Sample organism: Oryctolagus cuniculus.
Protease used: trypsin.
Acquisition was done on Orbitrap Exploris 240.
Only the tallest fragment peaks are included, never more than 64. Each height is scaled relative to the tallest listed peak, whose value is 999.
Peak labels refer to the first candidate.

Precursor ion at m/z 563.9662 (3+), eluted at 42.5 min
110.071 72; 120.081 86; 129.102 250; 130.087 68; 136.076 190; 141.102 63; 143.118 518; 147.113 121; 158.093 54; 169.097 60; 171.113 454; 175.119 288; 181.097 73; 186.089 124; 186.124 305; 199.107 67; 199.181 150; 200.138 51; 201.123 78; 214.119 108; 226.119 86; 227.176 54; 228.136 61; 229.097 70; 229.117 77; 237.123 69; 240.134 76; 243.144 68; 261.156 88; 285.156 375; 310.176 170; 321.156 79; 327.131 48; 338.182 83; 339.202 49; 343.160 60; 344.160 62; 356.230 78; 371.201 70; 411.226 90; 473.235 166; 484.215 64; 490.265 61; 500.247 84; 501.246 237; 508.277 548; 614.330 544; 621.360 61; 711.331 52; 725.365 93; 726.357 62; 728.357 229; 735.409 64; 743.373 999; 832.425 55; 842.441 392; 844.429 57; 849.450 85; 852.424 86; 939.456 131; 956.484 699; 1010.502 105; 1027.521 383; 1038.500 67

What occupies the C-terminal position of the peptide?
K, that is, lysine.

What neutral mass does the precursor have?
Applying (m/z − 1.00728) × 3 yields 1688.877 Da.

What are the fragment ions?
508.277 y4, 129.102 y1-H2O, 728.357 b6, 136.076 immonium Y, 310.176 y2, 147.113 y1, 411.226 y3, 226.119 b2-NH3, 849.450 y7, 500.247 b4, 371.201 b3, 243.144 b2, 130.087 y1-NH3, 735.409 y6, 621.360 y5, 490.265 y4-H2O, 343.160 DIN internal, 832.425 y7-NH3, 711.331 b6-NH3

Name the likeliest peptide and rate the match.
NKQELDINNIPTYK
Confidence: 99%
Probably mixed in: VANVELYYR/2 at m/z 563.80, with 171.113 b2, 175.119 y1, 285.156 b3, 338.182 y2, 501.246 y3, 614.330 y4, 743.373 y5, 842.441 y6, 956.484 y7, 1027.521 y8